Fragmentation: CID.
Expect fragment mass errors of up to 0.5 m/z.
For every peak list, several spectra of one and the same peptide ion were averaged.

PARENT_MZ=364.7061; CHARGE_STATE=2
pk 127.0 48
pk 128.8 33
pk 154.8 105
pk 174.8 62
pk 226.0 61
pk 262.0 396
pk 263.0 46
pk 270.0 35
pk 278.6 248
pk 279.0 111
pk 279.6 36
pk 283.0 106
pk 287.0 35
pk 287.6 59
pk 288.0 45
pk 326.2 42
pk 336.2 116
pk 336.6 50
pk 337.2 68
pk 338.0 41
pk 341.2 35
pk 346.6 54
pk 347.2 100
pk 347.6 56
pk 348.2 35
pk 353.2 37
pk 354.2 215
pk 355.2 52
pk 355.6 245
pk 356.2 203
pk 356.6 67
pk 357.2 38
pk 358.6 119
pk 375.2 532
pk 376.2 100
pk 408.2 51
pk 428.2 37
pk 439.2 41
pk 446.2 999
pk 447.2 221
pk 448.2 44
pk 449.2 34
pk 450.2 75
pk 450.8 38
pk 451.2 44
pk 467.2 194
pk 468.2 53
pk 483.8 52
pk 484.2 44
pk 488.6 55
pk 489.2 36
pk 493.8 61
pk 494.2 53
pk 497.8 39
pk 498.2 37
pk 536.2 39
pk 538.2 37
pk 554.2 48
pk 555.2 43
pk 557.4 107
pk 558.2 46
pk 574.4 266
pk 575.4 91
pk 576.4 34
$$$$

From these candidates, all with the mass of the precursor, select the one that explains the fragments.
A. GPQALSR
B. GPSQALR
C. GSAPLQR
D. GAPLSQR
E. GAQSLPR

Answer: A

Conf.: confident
Identified fragments:
446.2	y(4)
375.2	y(3)
262.0	y(2)
574.4	y(5)
355.6	prec-18^2
447.2	y(4) 13C
354.2	b(4)
467.2	b(5)
336.2	b(4)-18 or y(6)^2
283.0	b(3)
154.8	b(2)
376.2	y(3) 13C
575.4	y(5) 13C
450.2	b(5)-17
468.2	b(5) 13C
355.2	b(4) 13C
554.2	b(6)
127.0	a(2)
536.2	b(6)-18
428.2	y(4)-18